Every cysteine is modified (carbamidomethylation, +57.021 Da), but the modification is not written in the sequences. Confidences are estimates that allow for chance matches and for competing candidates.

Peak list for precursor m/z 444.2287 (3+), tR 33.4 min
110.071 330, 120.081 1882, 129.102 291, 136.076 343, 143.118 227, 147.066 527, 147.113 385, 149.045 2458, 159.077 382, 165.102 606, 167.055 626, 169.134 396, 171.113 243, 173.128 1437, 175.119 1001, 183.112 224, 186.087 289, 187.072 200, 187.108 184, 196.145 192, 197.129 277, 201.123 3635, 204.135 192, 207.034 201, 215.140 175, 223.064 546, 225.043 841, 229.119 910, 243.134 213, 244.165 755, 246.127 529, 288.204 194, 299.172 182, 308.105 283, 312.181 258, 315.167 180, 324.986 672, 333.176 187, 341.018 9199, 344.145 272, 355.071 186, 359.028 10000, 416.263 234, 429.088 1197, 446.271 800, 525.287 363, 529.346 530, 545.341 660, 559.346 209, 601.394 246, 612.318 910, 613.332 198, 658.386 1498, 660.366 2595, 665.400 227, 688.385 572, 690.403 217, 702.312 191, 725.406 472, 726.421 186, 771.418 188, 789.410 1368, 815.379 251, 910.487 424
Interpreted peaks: y1 +R at 175.119; y2 +H at 312.181; y4 +NV at 525.287; y5 +S at 612.318; y6 +L at 725.406; y8 +GQ at 910.487; b2 +FC at 308.105; H immonium at 110.071; F immonium at 120.081
Proposed peptides: {"FCLGQLSNVHR": 0.90}
Mods: only the fixed ones
Chemical formula: C57H91N19O16S
Calculated monoisotopic mass: 1329.6612 Da
Precursor mass error: +2.3 ppm
Explained intensity: 11%
Cleavages seen: 7 of 10
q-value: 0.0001
Protein match: Mothers against decapentaplegic homolog 4 (SMAD4, Q1HE26)
Taxon: Bos taurus
Order taken from the database: F1-C2, G4-Q5, N8-V9

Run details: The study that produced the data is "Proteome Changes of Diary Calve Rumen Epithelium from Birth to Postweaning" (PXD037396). The sample was taken from Bos taurus. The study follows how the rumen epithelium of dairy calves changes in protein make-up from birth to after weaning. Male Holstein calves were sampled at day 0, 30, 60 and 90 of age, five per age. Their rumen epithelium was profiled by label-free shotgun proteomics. Sample details: strain: Holstein; material: rumen epithelium. For digestion, trypsin was used. The instrument was Q Exactive HF, and the fragmentation method was HCD.